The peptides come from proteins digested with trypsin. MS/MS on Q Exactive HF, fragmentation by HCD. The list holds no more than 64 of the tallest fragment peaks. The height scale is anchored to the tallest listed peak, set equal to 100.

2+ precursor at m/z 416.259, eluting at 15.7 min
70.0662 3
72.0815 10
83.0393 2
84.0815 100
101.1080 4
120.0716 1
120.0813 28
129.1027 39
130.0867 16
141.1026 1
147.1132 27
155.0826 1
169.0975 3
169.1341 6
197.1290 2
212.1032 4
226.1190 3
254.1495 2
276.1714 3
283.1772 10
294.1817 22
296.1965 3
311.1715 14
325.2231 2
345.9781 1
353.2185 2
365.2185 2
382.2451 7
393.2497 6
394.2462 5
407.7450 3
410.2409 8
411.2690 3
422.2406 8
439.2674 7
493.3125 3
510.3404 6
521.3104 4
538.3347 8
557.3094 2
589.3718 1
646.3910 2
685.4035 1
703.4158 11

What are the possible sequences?
KGGPVVFK
Certainty: 99%

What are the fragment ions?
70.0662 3 immonium P
72.0815 10 immonium V
83.0393 2 unassigned
84.0815 100 immonium K-NH3
101.1080 4 a(1)+
120.0716 1 unassigned
120.0813 28 immonium F
129.1027 39 y(1)-H2O+
130.0867 16 y(1)-NH3+
141.1026 1 unassigned
147.1132 27 y(1)+
155.0826 1 GP internal
169.0975 3 b(2)-NH3+
169.1341 6 PV-CO internal
197.1290 2 PV internal
212.1032 4 GGP internal
226.1190 3 b(3)-NH3+
254.1495 2 GPV internal
276.1714 3 y(2)-H2O+
283.1772 10 unassigned
294.1817 22 y(2)+
296.1965 3 PVV internal
311.1715 14 GGPV internal
325.2231 2 unassigned
345.9781 1 unassigned
353.2185 2 GPVV internal
365.2185 2 unassigned
382.2451 7 unassigned
393.2497 6 y(3)+
394.2462 5 unassigned
407.7450 3 precursor-NH3++
410.2409 8 unassigned
411.2690 3 a(5)+
422.2406 8 b(5)-NH3+
439.2674 7 b(5)+
493.3125 3 unassigned
510.3404 6 a(6)+
521.3104 4 b(6)-NH3+
538.3347 8 b(6)+
557.3094 2 unassigned
589.3718 1 y(5)+
646.3910 2 y(6)+
685.4035 1 b(7)+
703.4158 11 y(7)+